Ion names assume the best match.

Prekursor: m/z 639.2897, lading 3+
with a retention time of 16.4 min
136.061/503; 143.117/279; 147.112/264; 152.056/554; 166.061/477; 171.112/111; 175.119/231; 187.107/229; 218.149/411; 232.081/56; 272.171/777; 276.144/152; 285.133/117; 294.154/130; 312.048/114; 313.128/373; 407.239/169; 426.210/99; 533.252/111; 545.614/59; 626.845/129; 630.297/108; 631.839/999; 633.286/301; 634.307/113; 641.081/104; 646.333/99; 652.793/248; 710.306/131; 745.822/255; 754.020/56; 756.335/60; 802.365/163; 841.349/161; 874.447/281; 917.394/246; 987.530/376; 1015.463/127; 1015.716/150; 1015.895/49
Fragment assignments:
m/z 147.112: y1
m/z 166.061: b1
m/z 218.149: y2
m/z 285.133: a2
m/z 313.128: b2
m/z 426.210: b3
m/z 633.286: y6
m/z 652.793: y13^2
m/z 710.306: y14^2
m/z 745.822: y15^2
m/z 802.365: y16^2
m/z 841.349: b16-17^2
Candidate: (fo)-HFLADGGTENGRDQGDAK
P(correct): 0.40
Alternatives: something else [0.60]

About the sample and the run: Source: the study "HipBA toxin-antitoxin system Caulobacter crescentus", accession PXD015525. Sample source (organism): Caulobacter vibrioides NA1000. Conditions of this sample: strain: NA1000; material: cells; genotype: wild type; time: exponential phase; medium: PYE; extract: SCX fraction, IMAC phosphopeptide enrichment. Cleaved with trypsin. The instrument was Q Exactive, and the fragmentation method was HCD.